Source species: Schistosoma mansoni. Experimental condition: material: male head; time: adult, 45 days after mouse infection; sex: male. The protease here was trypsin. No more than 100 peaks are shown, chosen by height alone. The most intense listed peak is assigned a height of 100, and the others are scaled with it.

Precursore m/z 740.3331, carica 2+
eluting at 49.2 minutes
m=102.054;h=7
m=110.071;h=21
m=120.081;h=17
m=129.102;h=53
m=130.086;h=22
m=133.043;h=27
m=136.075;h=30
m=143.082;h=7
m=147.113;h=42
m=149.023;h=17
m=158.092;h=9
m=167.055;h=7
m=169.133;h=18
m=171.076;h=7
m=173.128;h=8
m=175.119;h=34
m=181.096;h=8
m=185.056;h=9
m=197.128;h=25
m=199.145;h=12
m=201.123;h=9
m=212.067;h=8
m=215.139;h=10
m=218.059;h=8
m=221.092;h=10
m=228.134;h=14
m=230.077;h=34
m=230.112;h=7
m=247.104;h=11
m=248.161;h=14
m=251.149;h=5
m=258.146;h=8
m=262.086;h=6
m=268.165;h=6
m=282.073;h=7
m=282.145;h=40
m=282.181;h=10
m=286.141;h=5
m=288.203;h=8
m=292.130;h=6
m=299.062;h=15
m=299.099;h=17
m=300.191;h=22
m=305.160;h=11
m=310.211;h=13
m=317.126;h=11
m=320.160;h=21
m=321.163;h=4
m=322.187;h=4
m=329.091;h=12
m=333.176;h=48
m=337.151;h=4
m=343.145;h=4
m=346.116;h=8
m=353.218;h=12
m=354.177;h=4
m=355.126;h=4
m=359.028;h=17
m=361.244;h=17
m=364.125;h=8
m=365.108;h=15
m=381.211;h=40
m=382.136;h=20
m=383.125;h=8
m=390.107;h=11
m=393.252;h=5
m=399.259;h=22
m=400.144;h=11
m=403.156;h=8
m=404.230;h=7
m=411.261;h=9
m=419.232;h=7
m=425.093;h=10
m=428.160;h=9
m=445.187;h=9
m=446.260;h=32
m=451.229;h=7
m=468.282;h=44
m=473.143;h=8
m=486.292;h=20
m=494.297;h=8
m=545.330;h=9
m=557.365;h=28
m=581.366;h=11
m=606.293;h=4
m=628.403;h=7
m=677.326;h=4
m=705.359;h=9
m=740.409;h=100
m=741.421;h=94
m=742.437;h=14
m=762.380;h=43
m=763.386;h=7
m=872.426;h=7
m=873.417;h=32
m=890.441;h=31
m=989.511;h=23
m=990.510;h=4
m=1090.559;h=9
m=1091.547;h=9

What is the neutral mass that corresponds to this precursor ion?
With 1.00728 as the proton mass, (m/z − 1.00728) × 2 = 1478.652 Da.

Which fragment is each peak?
129.102 y1-H2O; 333.176 y3; 762.380 y7; 147.113 y1; 230.077 b2; 873.417 y8-NH3; 446.260 y4; 890.441 y8; 133.043 imm C(cam); 989.511 y9; 130.086 y1-NH3; 317.126 internal GC[+57.0215]V; 390.107 b3; 445.187 internal VQGC[+57.0215]; 1090.559 y10; 705.359 y6; 545.330 y5; 212.067 b2-H2O; 473.143 b4-H2O; 258.146 y2-H2O; 346.116 internal QGC[+57.0215]; 102.054 imm E; 763.386 y7 13C; 872.426 y8-H2O; 990.510 y9 13C

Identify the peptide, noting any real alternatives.
DNC[+57.0215]TVQGC[+57.0215]VIGEK (firm, 99%)